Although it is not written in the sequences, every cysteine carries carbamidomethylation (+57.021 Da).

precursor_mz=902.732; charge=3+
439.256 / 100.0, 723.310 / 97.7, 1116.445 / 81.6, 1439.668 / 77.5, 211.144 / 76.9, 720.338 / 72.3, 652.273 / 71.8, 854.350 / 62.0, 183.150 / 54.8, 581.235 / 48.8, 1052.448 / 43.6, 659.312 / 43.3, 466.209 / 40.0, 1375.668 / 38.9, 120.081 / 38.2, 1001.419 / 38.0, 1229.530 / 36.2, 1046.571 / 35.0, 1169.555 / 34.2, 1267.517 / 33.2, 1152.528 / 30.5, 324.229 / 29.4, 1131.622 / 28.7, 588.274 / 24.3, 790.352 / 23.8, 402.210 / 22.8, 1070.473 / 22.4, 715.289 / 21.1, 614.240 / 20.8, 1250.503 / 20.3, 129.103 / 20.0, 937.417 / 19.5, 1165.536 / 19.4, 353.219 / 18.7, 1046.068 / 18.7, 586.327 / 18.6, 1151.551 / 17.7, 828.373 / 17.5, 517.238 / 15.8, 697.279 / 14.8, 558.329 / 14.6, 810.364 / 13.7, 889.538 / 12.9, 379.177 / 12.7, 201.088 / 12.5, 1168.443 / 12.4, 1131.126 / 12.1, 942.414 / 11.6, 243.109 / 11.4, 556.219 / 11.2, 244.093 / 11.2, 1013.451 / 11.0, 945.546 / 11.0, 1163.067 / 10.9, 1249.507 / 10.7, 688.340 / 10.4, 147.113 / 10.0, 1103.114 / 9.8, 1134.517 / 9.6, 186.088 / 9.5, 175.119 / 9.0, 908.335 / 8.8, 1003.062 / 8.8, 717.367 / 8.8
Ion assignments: 175.119 y1 +R, 379.177 y3 +GM(ox), 466.209 y4 +S, 581.235 y5 +D, 652.273 y6 +A, 723.310 y7 +A, 854.350 y8 +M, 1001.419 y9 +F, 1116.445 y10 +D, 1229.530 y11 +I, 1439.668 y13 +PL, 720.338 y13++, 1168.443 b12, 1267.517 b13 +V, 402.210 y4-CH4SO, 517.238 y5-CH4SO, 588.274 y6-CH4SO, 659.312 y7-CH4SO, 790.352 y8-CH4SO, 937.417 y9-CH4SO, 1052.448 y10-CH4SO, 1165.536 y11-CH4SO, 1375.668 y13-CH4SO, 688.340 y13-CH4SO++, 614.240 b7-H3PO4, 715.289 b8-H3PO4, 828.373 b9-H3PO4, 908.335 b9-H2O, 942.414 b10-H3PO4, 1013.451 b11-H3PO4, 1070.473 b12-H3PO4, 1169.555 b13-H3PO4, 1249.507 b13-H2O, 1250.503 b13-NH3, 183.150 int. PL-CO, 186.088 int. NA, 201.088 int. AE, 211.144 int. PL, 243.109 int. NAG, 324.229 int. PLI, 439.256 int. PLID, 586.327 int. PLIDF, 717.367 int. PLIDFM, 120.081 imm F
Rank 1: GAES(ph)TDATLNAGVPLIDFMAADSGM(ox)R - more likely than not, 70%; alternatively GAEST(ph)DATLNAGVPLIDFMAADSGM(ox)R - less likely, 20%; alternatively GAESTDAT(ph)LNAGVPLIDFMAADSGM(ox)R - less likely, 5%
Positional isomers that this scan does not fully resolve.
Source protein: RAF-like serine/threonine-protein kinase 24 (RAF24, O64768) | Protein positions: 939-964 | Taxon: Arabidopsis thaliana

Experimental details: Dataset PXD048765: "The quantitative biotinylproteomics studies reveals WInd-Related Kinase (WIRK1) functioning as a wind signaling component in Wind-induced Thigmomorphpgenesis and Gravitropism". The biological material was derived from Arabidopsis thaliana. Sample conditions: material: aerial parts; treatment: wind 4 m/s for 5 min; genotype: MKK1-TurboID transgenic. Acquired on Orbitrap Fusion Lumos.